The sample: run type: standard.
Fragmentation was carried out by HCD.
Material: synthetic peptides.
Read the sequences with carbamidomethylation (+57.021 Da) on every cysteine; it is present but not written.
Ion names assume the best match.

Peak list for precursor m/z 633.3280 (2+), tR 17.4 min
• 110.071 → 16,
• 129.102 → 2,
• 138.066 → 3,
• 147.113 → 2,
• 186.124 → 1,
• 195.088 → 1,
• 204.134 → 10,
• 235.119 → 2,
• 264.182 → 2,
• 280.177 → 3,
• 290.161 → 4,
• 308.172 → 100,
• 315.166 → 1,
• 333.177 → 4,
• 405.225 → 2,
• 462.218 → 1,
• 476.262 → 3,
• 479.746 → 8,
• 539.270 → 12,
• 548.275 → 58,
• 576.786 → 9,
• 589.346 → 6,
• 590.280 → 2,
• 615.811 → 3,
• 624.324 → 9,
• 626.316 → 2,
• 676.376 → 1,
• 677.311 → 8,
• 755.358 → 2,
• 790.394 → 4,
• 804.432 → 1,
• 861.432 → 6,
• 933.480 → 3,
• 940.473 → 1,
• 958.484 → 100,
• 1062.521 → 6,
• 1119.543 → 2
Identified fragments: imm. H = 110.07 | y1-H2O = 129.10 | y1 = 147.11 | y2-H2O = 186.12 | internal GH = 195.09 | y2 = 204.13 | internal HP = 235.12 | a3 = 280.18 | b3-H2O = 290.16 | b3 = 308.17 | y3-H2O = 315.17 | y3 = 333.18 | b4 = 405.23 | y4 = 462.22 | b5 = 476.26 | y9²⁺ = 479.75 | y10-H2O²⁺ = 539.27 | y10²⁺ = 548.28 | y11²⁺ = 576.79 | b6 = 589.35 | y5 = 590.28 | parent-H2O²⁺ = 624.32 | internal PALSQE = 626.32 | b7 = 676.38 | y6 = 677.31 | y7 = 790.39 | b8 = 804.43 | y8 = 861.43 | b9 = 933.48 | y9-H2O = 940.47 | y9 = 958.48 | b10 = 1062.52 | b11 = 1119.54
Best candidate: LGHPALSQEEGK - confident
Modifications: none
Monoisotopic mass: 1264.6412 Da
Precursor mass error: +0.2 ppm
Backbone bonds with an ion: 11 of 11